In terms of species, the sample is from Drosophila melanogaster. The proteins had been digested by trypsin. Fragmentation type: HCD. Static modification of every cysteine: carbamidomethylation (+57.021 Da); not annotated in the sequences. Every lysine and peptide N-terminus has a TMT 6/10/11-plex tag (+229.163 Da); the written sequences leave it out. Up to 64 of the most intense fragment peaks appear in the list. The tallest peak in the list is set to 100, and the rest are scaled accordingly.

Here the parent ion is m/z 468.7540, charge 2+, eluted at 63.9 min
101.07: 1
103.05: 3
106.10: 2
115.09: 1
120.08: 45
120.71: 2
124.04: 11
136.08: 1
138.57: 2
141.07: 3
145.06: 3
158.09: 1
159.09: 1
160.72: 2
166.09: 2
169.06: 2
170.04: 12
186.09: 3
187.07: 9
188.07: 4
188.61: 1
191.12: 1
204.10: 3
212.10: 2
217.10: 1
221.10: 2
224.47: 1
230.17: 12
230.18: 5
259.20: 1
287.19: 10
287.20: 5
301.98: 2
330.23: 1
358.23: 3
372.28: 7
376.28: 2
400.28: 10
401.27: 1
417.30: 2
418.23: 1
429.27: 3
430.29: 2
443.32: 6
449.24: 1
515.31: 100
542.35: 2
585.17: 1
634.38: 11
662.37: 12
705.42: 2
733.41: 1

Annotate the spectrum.
204.10 -> y(2) | 287.19 -> b(1) | 400.28 -> b(2) | 515.31 -> b(3) | 662.37 -> b(4) | 733.41 -> b(5) | 186.09 -> y(2)-H2O | 187.07 -> y(2)-NH3 | 259.20 -> a(1) | 372.28 -> a(2) | 634.38 -> a(4) | 705.42 -> a(5) | 120.08 -> Imm-F | 230.17 -> intact tag

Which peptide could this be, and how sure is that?
GIDFANA
ID confidence: 95%

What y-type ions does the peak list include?
y2.

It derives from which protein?
Malate dehydrogenase, mitochondrial (Mdh2, Q9VEB1), residues 330 to 336.